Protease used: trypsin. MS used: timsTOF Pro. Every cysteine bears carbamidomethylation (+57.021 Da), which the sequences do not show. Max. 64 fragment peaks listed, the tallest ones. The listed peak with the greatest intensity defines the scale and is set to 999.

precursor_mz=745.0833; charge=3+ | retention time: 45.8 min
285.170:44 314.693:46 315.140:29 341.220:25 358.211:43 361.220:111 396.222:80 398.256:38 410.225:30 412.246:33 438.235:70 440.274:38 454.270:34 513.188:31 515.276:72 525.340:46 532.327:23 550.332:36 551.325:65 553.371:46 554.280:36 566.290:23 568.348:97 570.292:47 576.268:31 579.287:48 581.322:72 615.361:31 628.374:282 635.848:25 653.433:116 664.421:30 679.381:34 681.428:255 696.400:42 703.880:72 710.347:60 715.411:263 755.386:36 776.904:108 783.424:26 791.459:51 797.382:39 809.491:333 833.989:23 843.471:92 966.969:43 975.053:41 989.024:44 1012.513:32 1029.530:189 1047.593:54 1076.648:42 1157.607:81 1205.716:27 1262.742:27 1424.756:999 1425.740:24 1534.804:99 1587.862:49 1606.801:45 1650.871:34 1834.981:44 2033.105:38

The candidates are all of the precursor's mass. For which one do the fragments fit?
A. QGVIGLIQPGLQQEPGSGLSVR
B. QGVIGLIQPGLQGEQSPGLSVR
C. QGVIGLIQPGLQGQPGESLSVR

Selected: B, QGVIGLIQPGLQGEQSPGLSVR. In terms of matched b and y ions, the counts are 12 for A, 17 for B and 12 for C.

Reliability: confident
Fragment matches: 1424.76 [y14], 809.49 [b8], 628.37 [y6], 715.41 [y7], 681.43 [b7], 1029.53 [y10], 653.43 [a7], 361.22 [y3], 776.90 [y15++], 1534.80 [y15-H2O], 568.35 [b6], 843.47 [y8], 1157.61 [y11], 703.88 [y14-H2O++], 515.28 [y10++], 438.24 [b5-NH3], 551.33 [b6-NH3], 1587.86 [b16-H2O], 570.29 [y11-H2O++], 314.69 [y6++], 358.21 [y7++], 1076.65 [b11], 975.05 [y19++], 550.33 [b6-H2O], 454.27 [internal PGLSV], 1012.51 [y10-NH3], 635.85 [y12++]